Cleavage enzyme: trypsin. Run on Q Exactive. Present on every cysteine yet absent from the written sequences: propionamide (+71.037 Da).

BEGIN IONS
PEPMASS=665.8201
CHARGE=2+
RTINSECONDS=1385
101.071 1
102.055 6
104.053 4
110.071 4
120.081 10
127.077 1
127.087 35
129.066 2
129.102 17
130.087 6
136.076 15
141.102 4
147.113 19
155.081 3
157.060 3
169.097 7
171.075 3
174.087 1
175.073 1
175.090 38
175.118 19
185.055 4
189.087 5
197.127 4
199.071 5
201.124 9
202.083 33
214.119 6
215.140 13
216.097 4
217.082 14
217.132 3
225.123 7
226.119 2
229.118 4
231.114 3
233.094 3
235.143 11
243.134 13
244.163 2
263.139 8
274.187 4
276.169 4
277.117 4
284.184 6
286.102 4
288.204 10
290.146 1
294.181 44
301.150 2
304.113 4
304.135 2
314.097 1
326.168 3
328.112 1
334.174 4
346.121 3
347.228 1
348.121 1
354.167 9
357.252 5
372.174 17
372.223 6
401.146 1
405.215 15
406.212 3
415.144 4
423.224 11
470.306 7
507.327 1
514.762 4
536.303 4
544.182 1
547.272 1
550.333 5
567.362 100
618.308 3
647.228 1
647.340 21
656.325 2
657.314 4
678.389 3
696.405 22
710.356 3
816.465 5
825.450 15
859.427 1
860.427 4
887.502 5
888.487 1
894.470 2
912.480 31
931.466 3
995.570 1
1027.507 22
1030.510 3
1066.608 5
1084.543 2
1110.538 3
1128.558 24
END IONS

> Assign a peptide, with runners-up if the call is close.
1) AMTDSEEPPVVR	0.99

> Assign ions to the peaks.
102.055,imm(E)
104.053,imm(M)
175.090,a2
175.118,y1
274.187,y2
286.102,int. TDS-H2O
294.181,int. PPV
304.113,int. TDS
304.135,b3
348.121,int. MTD
401.146,b4-H2O
423.224,int. EPPV
470.306,y4
550.333,y5-NH3
567.362,y5
657.314,precursor-NH3 2+
678.389,y6-H2O
696.405,y6
825.450,y7
894.470,y8-H2O
912.480,y8
1027.507,y9
1110.538,y10-H2O
1128.558,y10

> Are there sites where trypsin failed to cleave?
No missed sites.

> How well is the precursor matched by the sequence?
The calculated m/z is 665.8190, so the error is +1.6 ppm.

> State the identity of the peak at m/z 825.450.
m/z 825.450, ion y7, the last 7 residues (EEPPVVR), charge 1+.

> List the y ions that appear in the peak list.
y1, y2, y4, y5, y6, y7, y8, y9 and y10.